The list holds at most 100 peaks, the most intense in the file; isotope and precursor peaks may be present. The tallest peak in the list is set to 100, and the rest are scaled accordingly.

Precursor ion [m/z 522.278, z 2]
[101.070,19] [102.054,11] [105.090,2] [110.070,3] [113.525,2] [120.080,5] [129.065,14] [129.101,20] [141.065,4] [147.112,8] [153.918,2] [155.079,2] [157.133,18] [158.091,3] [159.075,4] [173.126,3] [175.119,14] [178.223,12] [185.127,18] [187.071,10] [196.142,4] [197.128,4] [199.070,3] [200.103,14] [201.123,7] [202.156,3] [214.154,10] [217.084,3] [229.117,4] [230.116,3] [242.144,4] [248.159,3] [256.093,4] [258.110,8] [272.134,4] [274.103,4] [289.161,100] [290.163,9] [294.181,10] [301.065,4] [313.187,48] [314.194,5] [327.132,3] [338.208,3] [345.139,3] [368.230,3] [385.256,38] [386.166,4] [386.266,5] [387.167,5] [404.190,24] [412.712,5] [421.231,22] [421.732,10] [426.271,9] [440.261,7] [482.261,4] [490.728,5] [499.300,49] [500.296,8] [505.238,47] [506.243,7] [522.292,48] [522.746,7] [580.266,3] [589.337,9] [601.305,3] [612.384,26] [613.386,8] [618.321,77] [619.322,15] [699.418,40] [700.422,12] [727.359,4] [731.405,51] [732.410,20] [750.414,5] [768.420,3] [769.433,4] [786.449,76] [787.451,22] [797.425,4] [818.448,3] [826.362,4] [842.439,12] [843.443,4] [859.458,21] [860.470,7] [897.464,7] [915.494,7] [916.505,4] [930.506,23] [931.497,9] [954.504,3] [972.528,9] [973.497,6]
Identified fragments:
y1 +R: 175.119
y3 +PL: 385.256
y4 +N: 499.300
y5 +I: 612.384
y6 +S: 699.418
y7 +S: 786.449
y8 +E: 915.494
y9 +G: 972.528
b2 +AG: 129.065
b3 +E: 258.110
b4 +S: 345.139
y1-NH3: 158.091
y3-NH3: 368.230
y7-NH3: 769.433
y9-H2O: 954.504
b4-H2O: 327.132
a2: 101.070
a3: 230.116
internal GES-H2O: 256.093
internal GES: 274.103
E immonium: 102.054
y5 isotope: 613.386
y6 isotope: 700.422
y7 isotope: 787.451
y8 isotope: 916.505
Proposed sequence: AGESSINPLR (near certain, 99%)
Molecular formula: C43H74N14O16
Calculated mass: 1042.5407 Da
Intensity explained: 31%
Bond coverage: 8 of 9
Measured neutral mass: 1042.541 Da

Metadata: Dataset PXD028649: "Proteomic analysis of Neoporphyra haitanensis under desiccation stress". organism=Pyropia haitanensis. Experimental condition: material: thalli; treatment: desiccation to 5% relative water content. Digestion enzyme: trypsin. Fragment spectra were generated by HCD and measured on Orbitrap Fusion Lumos.